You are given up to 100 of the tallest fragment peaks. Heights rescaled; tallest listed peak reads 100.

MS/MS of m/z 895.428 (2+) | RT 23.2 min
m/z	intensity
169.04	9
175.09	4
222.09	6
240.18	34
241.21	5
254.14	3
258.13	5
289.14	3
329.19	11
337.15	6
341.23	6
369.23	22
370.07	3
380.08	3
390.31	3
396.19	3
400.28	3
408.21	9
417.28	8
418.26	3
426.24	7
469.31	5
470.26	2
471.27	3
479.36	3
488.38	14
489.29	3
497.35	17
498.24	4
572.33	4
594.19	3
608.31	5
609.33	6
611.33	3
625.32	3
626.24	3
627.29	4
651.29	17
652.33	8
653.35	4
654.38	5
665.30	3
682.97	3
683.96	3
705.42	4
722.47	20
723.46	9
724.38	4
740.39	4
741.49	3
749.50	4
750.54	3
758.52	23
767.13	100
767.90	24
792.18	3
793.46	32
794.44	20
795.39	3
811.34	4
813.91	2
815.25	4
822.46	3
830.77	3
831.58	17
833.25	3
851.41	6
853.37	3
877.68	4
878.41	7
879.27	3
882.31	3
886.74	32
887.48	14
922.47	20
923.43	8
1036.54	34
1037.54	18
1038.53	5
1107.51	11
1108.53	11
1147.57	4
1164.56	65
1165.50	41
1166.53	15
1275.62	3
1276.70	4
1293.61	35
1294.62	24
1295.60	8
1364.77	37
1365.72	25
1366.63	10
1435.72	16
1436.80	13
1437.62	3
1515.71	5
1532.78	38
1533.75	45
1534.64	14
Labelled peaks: y15^2 (767.13); y11 (1164.56); y15+i (1533.75); y11+i (1165.50); y15 (1532.78); y13 (1364.77); y12 (1293.61); y9 (1036.54); b2-18 (240.18); precursor-18^2 (886.74); y7 (793.46); y13+i (1365.72); y12+i (1294.62); y8 (922.47); y7+i (794.44); y6 (722.47); y9+i (1037.54); y5 (651.29); b5 (497.35); y14 (1435.72); y4 (488.38); y14+i (1436.80); y10 (1107.51); y6+i (723.46); b4-18 (408.21); y8+i (923.43); y5+i (652.33); y3 (417.28); b4 (426.24); b9-17 (851.41); b6-17 (609.33); b3-18 (337.15); b6-18 (608.31); a5 (469.31); b2 (258.13); y15-17 (1515.71); y12-17 (1276.70); y11-17 (1147.57); b5+i (498.24); y6-17 (705.42); y1 (175.09); y13^2 (682.97); b6 (626.24); y3-17 (400.28); y4+i (489.29); b7-18 (665.30); y4-17 (471.27); b5-18 (479.36); y3+i (418.26); y12-18 (1275.62); y2 (289.14)
Likeliest peptide: EKPAAEGANEAAYAQNR (secure)
Modifications: none
Calculated monoisotopic mass: 1788.8391 Da
Share of listed intensity explained: 73%
Backbone bonds with an ion: 15 of 16
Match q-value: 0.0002
Precursor neutral mass: 1788.841 Da
Residues the ladder does not order: E1-K2

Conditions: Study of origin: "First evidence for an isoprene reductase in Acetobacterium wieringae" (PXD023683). Proteolysis: trypsin. Instrument used: Orbitrap Fusion Lumos. Fragmentation used: HCD. Low-resolution MS/MS; allow 0.5 m/z on fragment masses.